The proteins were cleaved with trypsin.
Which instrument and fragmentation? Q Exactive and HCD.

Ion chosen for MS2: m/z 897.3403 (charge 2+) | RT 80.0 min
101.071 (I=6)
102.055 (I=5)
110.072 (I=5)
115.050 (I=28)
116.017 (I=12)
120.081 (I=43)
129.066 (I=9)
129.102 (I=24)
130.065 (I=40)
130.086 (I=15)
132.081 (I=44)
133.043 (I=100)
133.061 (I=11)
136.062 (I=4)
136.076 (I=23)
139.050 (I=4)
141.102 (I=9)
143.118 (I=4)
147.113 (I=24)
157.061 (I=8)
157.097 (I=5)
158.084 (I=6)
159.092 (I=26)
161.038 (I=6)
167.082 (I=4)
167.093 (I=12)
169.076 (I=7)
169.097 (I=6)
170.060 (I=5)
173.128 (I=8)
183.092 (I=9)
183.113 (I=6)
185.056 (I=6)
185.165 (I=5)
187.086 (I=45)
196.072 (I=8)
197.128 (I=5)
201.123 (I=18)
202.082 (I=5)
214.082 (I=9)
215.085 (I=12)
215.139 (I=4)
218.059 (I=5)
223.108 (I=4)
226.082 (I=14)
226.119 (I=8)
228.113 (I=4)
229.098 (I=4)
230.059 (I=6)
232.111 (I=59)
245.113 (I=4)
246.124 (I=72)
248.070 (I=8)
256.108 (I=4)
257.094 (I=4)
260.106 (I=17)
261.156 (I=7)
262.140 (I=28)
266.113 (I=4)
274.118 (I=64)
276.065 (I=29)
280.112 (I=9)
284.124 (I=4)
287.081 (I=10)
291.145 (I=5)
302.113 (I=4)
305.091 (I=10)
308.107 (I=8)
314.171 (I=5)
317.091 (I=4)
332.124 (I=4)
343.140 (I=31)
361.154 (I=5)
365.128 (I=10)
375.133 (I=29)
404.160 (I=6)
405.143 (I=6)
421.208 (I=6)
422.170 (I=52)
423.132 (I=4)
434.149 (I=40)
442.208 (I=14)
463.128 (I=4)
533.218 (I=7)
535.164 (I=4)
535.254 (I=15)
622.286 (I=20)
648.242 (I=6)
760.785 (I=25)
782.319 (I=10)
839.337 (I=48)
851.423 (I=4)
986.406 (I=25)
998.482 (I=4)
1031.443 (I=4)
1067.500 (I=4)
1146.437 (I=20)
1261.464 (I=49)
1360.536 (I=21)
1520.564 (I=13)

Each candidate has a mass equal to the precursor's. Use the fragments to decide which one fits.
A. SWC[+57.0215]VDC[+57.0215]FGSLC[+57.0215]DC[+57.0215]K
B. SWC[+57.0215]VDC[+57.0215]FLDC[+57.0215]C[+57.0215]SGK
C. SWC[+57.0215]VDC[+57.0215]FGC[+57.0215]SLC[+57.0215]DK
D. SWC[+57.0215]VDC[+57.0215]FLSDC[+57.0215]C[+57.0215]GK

SWC[+57.0215]VDC[+57.0215]FGC[+57.0215]SLC[+57.0215]DK, labeled C. Tally of matched b and y ions: 14 for A, 12 for B, 17 for C and 12 for D.

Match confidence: 0.99
Fragment ions:
imm(F)	120.08
y1-H2O	129.10
y1-NH3	130.09
imm(C(cam))	133.04
y1	147.11
imm(W)	159.09
SL-CO internal	173.13
SL-H2O internal	183.11
SL internal	201.12
GC[+57.0215] internal	218.06
C[+57.0215]S-H2O internal	230.06
C[+57.0215]V-CO internal	232.11
y2-NH3	245.11
a2	246.12
C[+57.0215]S internal	248.07
b2-H2O	256.11
C[+57.0215]V internal	260.11
y2	262.14
b2	274.12
DC[+57.0215] internal	276.07
C[+57.0215]F-CO internal	280.11
GC[+57.0215]S-H2O internal	287.08
GC[+57.0215]S internal	305.09
C[+57.0215]F internal	308.11
C[+57.0215]SL-H2O internal	343.14
C[+57.0215]SL internal	361.15
C[+57.0215]FG internal	365.13
C[+57.0215]VD internal	375.13
y3-H2O	404.16
y3-NH3	405.14
y3	422.17
DC[+57.0215]F internal	423.13
b3	434.15
b4	533.22
C[+57.0215]VDC[+57.0215] internal	535.16
y4	535.25
y5	622.29
b5	648.24
y12 2+	760.79
y6	782.32
y7	839.34
y8	986.41
y9	1146.44
y10	1261.46
y11	1360.54
y12	1520.56